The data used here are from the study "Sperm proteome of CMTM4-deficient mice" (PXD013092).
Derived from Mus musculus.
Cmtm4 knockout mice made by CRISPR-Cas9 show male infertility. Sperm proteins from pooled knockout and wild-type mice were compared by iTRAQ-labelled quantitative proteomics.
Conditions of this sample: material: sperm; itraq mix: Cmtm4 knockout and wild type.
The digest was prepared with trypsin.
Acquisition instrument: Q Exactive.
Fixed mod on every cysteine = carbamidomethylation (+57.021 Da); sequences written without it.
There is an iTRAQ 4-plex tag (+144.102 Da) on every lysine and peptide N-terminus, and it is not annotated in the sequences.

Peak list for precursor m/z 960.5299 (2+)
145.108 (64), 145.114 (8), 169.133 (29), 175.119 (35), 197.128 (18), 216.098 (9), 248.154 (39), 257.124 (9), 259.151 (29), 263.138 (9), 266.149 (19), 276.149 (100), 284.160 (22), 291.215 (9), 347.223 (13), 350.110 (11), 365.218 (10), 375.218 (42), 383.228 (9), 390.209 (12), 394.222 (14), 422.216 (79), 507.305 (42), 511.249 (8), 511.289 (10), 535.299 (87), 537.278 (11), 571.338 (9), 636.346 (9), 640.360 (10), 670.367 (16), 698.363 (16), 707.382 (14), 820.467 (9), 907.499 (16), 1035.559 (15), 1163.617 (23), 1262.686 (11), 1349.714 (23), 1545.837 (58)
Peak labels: cleaved tag 145.11 | int(VP-CO) 169.13 | y1 175.12 | int(VP) 197.13 | int(QS) 216.10 | a1 248.15 | int(QQ) 257.12 | int(PVS-H2O) 266.15 | b1 276.15 | int(PVS) 284.16 | a2 347.22 | b2 375.22 | int(VPVS) 383.23 | y3 390.21 | int(PVSVQ) 511.29 | y4 537.28 | b4 571.34 | y5 636.35 | b5-H2O 640.36 | y6 707.38 | y7 820.47 | y8 907.50 | y9 1035.56 | y10 1163.62 | y11 1262.69 | y12 1349.71 | y14 1545.84
Likeliest peptide: MVPVSVQQSLAVFSQR
ID confidence: almost certain, 99%
Precursor error: +1.7 ppm
Intensity explained: 65%
Bonds covered: 13 of 15
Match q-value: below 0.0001
Source protein: Programmed cell death 6-interacting protein (Pdcd6ip, Q9WU78)
Residues: 358-373
Observed mass: 1919.045 Da
Order not shown by the fragments: P3-V4, S14-Q15